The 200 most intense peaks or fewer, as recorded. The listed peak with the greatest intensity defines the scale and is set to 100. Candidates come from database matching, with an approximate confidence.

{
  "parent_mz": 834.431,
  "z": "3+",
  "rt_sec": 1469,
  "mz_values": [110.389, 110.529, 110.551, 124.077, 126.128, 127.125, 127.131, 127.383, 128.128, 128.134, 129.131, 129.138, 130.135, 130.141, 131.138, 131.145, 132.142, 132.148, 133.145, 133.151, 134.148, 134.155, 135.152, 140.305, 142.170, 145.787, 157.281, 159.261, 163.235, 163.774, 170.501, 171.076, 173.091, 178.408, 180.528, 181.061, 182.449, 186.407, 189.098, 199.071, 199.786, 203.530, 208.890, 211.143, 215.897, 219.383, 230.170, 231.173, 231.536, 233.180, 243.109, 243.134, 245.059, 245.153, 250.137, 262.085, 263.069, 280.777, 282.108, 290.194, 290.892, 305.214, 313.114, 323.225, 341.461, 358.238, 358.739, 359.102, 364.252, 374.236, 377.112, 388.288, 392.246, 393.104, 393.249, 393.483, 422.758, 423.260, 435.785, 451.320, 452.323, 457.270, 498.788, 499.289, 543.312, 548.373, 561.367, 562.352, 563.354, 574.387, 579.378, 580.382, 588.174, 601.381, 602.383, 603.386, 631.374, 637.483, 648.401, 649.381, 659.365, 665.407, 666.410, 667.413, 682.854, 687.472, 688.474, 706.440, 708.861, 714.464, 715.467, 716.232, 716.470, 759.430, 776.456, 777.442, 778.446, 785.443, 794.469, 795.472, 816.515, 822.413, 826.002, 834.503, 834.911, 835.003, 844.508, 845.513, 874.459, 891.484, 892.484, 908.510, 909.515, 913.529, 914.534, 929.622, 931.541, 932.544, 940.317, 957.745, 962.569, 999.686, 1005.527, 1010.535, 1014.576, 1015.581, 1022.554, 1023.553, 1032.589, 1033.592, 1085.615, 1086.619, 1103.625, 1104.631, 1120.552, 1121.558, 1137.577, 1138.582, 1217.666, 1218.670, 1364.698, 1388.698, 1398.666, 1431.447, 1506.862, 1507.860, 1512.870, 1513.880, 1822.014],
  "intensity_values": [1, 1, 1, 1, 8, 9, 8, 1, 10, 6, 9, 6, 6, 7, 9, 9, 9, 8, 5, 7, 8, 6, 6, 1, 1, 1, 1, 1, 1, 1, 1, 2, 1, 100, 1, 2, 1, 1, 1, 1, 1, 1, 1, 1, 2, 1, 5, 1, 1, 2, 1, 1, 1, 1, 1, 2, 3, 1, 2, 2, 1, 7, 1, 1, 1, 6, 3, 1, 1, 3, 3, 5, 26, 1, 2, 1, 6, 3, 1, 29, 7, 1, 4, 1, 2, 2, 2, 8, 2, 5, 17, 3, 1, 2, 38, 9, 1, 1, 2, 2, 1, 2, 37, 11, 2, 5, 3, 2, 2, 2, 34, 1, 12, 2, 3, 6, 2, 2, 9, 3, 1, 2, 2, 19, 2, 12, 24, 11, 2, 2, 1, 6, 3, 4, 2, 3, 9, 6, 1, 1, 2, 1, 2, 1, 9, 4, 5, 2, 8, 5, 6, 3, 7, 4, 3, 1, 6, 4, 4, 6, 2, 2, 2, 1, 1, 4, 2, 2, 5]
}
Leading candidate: (+304.21)-SPLIESTANM(+15.99)DNNQSQK(+304.21) (secure)
Modified residues: a TMTpro tag on the N-terminus, oxidation on M10 and a TMTpro tag on K17
Elemental formula: C91[13C]14H175N25[15N]4O38S
Intensity explained: 68%
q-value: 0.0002
From protein: Protein phosphatase 1 regulatory subunit 12A (PPP1R12A, O14974)
Protein positions: 299-315
Neutral mass: 2500.271 Da
Residues whose order the peaks leave open: P2-L3
Assigned peaks: reporter ion (126.128), reporter ion (127.125), reporter ion (127.131), reporter ion (128.128), reporter ion (128.134), reporter ion (129.131), reporter ion (129.138), reporter ion (130.135), reporter ion (130.141), reporter ion (131.138), reporter ion (131.145), reporter ion (132.142), reporter ion (132.148), reporter ion (133.145), reporter ion (133.151), reporter ion (134.148), reporter ion (134.155), reporter ion (135.152), internal-TA (173.091), internal-PL (211.143), internal-NQ (243.109), internal-IE (243.134), internal-NM(+15.99) (262.085), internal-M(+15.99)D (263.069), y2(2+) (290.194), intact tag (305.214), a1 (364.252), internal-NM(+15.99)D (377.112), b1 (392.246), b1+i (393.249), y1 (451.320), y1+i (452.323), y2-H2O (561.367), y2-NH3 (562.352), y2-NH3+i (563.354), a3 (574.387), y2 (579.378), y2+i (580.382), b3 (602.383), b3+i (603.386), y3-H2O (648.401), y3-NH3 (649.381), y3 (666.410), y3+i (667.413), a4 (687.472), a4+i (688.474), b4 (715.467), b4+i (716.470), y4-H2O (776.456), y4-NH3 (777.442), y4-NH3+i (778.446), y4 (794.469), y4+i (795.472), a5 (816.515), b5 (844.508), b5+i (845.513), y5-NH3 (891.484), y5-NH3+i (892.484), y5 (908.510), y5+i (909.515), b6-H2O (913.529), b6-H2O+i (914.534), b6 (931.541), b6+i (932.544), y6-NH3 (1005.527), b7-H2O (1014.576), b7-H2O+i (1015.581), y6 (1022.554), y6+i (1023.553), b7 (1032.589), b7+i (1033.592), b8-H2O (1085.615), b8-H2O+i (1086.619), b8 (1103.625), b8+i (1104.631), y7-NH3 (1120.552), y7-NH3+i (1121.558), y7 (1137.577), y7+i (1138.582), b9 (1217.666), b9+i (1218.670), b10 (1364.698), y9 (1398.666)

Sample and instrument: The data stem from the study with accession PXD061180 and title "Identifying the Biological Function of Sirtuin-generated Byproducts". The sample comes from Homo sapiens. Experimental condition: strain: HCT116; material: cell lysate; extract: soluble fraction after 48-58 °C heat gradient; multiplexed treatments: water control, O-acetyl-ADP-ribose, ADP-ribose, nicotinamide, NAD, AMP (1 mM each). The proteins were cleaved with trypsin. Mass spectrometer: Orbitrap Fusion Lumos. Fragmentation method: HCD.